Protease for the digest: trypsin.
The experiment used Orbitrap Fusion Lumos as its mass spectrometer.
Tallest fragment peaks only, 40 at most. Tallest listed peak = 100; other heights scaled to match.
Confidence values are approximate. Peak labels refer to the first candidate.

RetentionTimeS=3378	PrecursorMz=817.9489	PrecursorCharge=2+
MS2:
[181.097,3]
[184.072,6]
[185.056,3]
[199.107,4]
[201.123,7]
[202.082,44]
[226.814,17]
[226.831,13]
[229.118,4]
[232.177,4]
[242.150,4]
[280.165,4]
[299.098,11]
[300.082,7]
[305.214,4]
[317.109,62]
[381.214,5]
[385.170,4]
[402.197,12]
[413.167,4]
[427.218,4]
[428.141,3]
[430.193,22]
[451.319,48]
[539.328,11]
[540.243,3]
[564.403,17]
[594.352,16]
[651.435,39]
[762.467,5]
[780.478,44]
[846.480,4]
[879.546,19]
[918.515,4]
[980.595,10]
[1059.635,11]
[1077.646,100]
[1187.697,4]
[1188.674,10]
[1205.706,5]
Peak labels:
* 451.319 = y1 +K(tmtpro)
* 564.403 = y2 +L
* 651.435 = y3 +S
* 780.478 = y4 +E
* 879.546 = y5 +V
* 980.595 = y6 +T
* 1077.646 = y7 +P
* 539.328 = y7++
* 1205.706 = y8 +Q
* 202.082 = b2 +NS
* 317.109 = b3 +D
* 430.193 = b4 +I
* 762.467 = y4-H2O
* 1059.635 = y7-H2O
* 1187.697 = y8-H2O
* 1188.674 = y8-NH3
* 594.352 = y8-H2O++
* 184.072 = b2-H2O
* 185.056 = b2-NH3
* 299.098 = b3-H2O
* 300.082 = b3-NH3
* 413.167 = b4-NH3
* 540.243 = b5-H2O
* 402.197 = a4
* 181.097 = int. PT-H2O
* 199.107 = int. PT
* 201.123 = int. TV
* 229.118 = int. DI
* 242.150 = int. IQ
* 427.218 = int. PTVE
* 305.214 = cleaved tag
Top candidate: NSDIQPTVESLK(tmtpro) (0.99)
Elemental formula: C64[13C]7H120N16[15N]2O25; Calculated monoisotopic mass: 1633.8848 Da; Precursor error: -0.9 ppm; Intensity explained: 91%; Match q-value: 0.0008; Observed mass: 1633.883 Da